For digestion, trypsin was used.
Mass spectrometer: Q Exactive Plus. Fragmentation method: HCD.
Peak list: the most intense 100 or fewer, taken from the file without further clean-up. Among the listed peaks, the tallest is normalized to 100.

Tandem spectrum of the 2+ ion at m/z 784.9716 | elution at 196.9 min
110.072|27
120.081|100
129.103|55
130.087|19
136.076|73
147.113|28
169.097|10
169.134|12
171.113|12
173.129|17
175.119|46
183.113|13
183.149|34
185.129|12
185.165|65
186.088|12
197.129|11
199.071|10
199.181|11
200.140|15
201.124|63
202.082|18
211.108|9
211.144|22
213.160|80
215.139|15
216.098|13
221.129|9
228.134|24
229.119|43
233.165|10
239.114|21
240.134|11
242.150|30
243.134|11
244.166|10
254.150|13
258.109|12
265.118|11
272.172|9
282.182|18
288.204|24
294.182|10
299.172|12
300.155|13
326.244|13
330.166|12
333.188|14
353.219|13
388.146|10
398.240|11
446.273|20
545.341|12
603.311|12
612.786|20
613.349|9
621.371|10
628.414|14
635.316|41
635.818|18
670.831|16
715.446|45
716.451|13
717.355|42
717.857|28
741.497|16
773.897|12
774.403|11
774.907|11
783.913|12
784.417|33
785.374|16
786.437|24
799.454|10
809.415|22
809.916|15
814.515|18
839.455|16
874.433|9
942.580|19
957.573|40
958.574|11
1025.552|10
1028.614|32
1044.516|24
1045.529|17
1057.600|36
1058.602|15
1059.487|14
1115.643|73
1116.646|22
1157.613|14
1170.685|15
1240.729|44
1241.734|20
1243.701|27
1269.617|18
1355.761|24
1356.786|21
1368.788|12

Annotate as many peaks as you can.
175.119,y(1)
288.204,y(2)
628.414,y(5)
741.497,y(6)
957.573,y(8)
1028.614,y(9)
1115.643,y(10)
1243.701,y(11)
1356.786,y(12)
213.160,b(2)
326.244,b(3)
613.349,y(11)-H2O^2
185.165,a(2)
330.166,int. SEL
958.574,y(8) isotope
1116.646,y(10) isotope

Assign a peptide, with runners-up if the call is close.
VLLQSASELQLVLR (0.99)
Further peaks fit a co-eluting peptide: VIANLDQVGLVLTGR [z=2] - y(3) 333.188, b(4) 398.240, y(4) 446.273, y(5) 545.341, y(7) 715.446, y(8) 814.515, y(9) 942.580, y(10) 1057.600, y(11) 1170.685, y(13) 1355.761